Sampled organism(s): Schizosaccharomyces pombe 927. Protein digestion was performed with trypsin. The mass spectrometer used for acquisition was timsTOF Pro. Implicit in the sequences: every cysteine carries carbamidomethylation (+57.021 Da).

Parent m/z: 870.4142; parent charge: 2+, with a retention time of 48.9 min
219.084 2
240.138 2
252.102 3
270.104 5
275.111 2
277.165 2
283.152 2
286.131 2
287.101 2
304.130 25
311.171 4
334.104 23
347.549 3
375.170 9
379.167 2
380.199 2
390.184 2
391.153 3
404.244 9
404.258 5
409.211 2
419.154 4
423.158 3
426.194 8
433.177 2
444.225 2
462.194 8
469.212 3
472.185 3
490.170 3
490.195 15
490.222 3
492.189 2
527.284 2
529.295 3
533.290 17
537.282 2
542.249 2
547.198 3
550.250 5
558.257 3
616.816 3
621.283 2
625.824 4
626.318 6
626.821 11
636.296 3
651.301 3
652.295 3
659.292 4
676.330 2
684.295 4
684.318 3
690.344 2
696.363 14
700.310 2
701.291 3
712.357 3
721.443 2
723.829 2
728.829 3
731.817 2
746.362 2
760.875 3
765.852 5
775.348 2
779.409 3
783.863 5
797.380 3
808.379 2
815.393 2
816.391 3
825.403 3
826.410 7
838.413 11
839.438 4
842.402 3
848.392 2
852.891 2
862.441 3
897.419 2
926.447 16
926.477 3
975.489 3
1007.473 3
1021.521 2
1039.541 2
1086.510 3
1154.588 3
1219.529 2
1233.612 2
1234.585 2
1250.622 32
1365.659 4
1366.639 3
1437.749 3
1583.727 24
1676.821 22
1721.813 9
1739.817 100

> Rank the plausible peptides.
1) GVM[Oxidation]ADPNLTEYEKEK	99%

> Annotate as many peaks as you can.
{"b3+": 304.130, "b4-CH4SO+": 311.171, "b4+": 375.170, "y3+": 404.244, "internal VM[Oxidation]AD": 433.177, "b5-H2O+": 472.185, "b5+": 490.195, "y4+": 533.290, "internal EYEK": 550.250, "y10-H2O++": 616.816, "y10++": 625.824, "y5+": 696.363, "b7+": 701.291, "b13-H2O++": 723.829, "y13-NH3++": 783.863, "y6-NH3+": 808.379, "y6+": 825.403, "prec-CH4SO++": 838.413, "b9-H2O+": 897.419, "y7+": 926.447, "y8-H2O+": 1021.521, "y8+": 1039.541, "y10-NH3+": 1233.612, "y10+": 1250.622, "y11+": 1365.659, "y13+": 1583.727, "prec+": 1739.817}

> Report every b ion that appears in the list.
b3, b4, b5 and b7.

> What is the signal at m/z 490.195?
m/z 490.195 = b5+; the first 5 residues (GVMAD), charge 1+.